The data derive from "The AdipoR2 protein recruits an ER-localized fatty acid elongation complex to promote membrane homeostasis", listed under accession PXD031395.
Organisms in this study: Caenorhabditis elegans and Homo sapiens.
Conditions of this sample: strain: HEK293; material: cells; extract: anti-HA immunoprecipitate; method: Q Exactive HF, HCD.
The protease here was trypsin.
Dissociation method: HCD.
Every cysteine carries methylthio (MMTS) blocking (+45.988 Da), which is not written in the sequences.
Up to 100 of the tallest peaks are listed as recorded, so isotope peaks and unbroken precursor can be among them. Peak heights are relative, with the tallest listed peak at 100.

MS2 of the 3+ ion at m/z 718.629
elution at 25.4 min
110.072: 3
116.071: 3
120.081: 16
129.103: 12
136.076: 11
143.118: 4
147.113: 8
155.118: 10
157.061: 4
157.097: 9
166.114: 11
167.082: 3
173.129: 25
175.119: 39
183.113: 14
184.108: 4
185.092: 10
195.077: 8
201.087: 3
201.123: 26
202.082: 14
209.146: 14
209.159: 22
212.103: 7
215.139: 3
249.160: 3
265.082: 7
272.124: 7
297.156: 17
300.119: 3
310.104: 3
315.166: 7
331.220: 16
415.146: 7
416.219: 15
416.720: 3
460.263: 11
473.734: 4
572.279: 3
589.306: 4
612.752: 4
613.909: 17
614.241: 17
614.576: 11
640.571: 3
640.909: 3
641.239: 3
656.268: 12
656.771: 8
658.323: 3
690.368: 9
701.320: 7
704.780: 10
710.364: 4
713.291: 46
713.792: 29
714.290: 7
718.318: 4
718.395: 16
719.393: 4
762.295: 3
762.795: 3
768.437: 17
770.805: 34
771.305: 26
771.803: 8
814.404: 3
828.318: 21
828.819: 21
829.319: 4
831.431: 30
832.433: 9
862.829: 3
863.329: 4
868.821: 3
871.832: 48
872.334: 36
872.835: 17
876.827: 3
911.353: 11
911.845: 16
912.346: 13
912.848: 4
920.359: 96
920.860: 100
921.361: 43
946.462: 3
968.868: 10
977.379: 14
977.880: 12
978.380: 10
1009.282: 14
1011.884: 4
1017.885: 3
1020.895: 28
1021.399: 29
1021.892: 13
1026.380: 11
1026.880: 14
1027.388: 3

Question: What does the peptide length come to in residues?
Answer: It has 18 residues.

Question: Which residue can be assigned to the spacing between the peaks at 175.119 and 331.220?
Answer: The step is 156.101; arginine (R) has residue mass 156.101 and matches it.

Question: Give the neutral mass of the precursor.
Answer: The m/z less the proton mass (1.00728), all multiplied by 3, is 2152.865 Da.

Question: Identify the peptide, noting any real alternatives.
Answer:
1. ISNPSDDNSCEDLEEERR (prob. 0.99)

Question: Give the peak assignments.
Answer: 157.097 int. PS-CO; 166.114 y2++; 167.082 int. PS-H2O; 173.129 a2; 175.119 y1; 183.113 b2-H2O; 184.108 int. NP-CO; 185.092 int. PS; 201.123 b2; 202.082 int. SN; 212.103 int. NP; 297.156 b3-H2O; 300.119 int. PSD; 315.166 b3; 331.220 y2; 415.146 int. PSDD; 416.219 y6++; 416.720 y6++ M+1; 460.263 y3; 473.734 y7++; 572.279 y4-NH3; 589.306 y4; 612.752 y9++; 613.909 y15+++; 614.241 y15+++ M+1; 614.576 y15+++ M+2; 656.268 y10++; 656.771 y10++ M+1; 701.320 y5-NH3; 704.780 y11-NH3++; 713.291 y11++; 713.792 y11++ M+1; 714.290 y11++ M+2; 762.295 y12-NH3++; 762.795 y12-NH3++ M+1; 770.805 y12++; 771.305 y12++ M+1; 771.803 y12++ M+2; 814.404 y6-NH3; 828.318 y13++; 828.819 y13++ M+1; 829.319 y13++ M+2; 831.431 y6; 832.433 y6 M+1; 862.829 y14-H2O++; 863.329 y14-H2O++ M+1; 871.832 y14++; 872.334 y14++ M+1; 872.835 y14++ M+2; 911.353 y15-H2O++; 911.845 y15-NH3++; 912.346 y15-NH3++ M+1; 912.848 y15-NH3++ M+2; 920.359 y15++; 920.860 y15++ M+1; 921.361 y15++ M+2; 946.462 y7; 968.868 y16-NH3++; 977.379 y16++; 977.880 y16++ M+1; 978.380 y16++ M+2; 1011.884 y17-H2O++; 1020.895 y17++; 1021.399 y17++ M+1; 1021.892 y17++ M+2